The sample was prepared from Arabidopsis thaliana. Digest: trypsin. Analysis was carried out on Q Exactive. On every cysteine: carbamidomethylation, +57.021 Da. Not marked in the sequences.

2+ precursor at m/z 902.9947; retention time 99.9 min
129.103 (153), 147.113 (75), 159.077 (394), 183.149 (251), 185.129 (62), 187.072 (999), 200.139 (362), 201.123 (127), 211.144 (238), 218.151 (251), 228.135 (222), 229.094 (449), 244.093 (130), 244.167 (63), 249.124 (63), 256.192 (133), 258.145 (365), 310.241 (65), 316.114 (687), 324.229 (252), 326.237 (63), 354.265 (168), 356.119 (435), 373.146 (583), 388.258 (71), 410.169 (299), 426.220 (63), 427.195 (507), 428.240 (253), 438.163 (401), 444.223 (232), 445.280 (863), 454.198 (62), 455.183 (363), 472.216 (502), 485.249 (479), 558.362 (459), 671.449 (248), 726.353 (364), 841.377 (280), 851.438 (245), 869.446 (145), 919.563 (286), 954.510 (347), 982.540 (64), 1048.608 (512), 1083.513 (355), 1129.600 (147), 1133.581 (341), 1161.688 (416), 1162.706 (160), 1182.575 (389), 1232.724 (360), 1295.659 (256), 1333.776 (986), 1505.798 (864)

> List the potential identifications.
1. GSNNVTALETFLLGAVAK (confidence 99%)

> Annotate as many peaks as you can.
147.113 y1; 218.151 y2; 388.258 y4; 445.280 y5; 558.362 y6; 671.449 y7; 919.563 y9; 1048.608 y10; 1161.688 y11; 1232.724 y12; 1333.776 y13; 373.146 b4; 472.216 b5; 129.103 y1-H2O; 200.139 y2-H2O; 201.123 y2-NH3; 356.119 b4-NH3; 455.183 b5-NH3; 444.223 a5; 228.135 internal GAV

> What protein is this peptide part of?
Peroxisomal nicotinamide adenine dinucleotide carrier (PXN, O04200), residues 225 to 242 (not unique: other genes encoding it, 1).

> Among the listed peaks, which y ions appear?
y1, y2, y4, y5, y6, y7, y9, y10, y11, y12 and y13.

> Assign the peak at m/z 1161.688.
m/z 1161.688: y11, the last 11 residues (LETFLLGAVAK), charge 1+.